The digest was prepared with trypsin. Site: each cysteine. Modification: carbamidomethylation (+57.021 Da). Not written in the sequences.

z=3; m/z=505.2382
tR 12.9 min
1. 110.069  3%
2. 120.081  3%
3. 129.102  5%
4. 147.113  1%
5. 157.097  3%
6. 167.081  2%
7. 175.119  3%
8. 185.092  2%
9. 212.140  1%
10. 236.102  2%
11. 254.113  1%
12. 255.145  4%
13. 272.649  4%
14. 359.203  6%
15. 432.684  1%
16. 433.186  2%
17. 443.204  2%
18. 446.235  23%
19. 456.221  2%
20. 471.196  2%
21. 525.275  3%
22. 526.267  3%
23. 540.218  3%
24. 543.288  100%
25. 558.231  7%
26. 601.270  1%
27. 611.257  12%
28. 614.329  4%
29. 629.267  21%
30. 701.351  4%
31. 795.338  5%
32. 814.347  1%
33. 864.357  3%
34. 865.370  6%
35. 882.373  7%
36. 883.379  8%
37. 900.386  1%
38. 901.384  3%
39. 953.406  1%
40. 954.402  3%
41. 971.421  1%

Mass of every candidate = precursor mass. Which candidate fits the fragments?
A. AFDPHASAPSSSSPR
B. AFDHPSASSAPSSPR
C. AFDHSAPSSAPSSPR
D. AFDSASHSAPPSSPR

Choice C, AFDHSAPSSAPSSPR.

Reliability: 99%
Annotation: 110.07 [imm. H], 120.08 [imm. F], 157.10 [internal PS-28], 167.08 [internal PS-18], 175.12 [y1], 185.09 [internal PS], 236.10 [b4^2], 255.15 [y2-17], 359.20 [y3], 443.20 [a4], 446.24 [y4], 471.20 [b4], 525.28 [y5-18], 526.27 [y5-17], 540.22 [b5-18], 543.29 [y5], 558.23 [b5], 601.27 [a6], 611.26 [b6-18], 614.33 [y6], 629.27 [b6], 701.35 [y7], 795.34 [b8-18], 882.37 [b9-18], 900.39 [b9], 953.41 [b10-18], 971.42 [b10]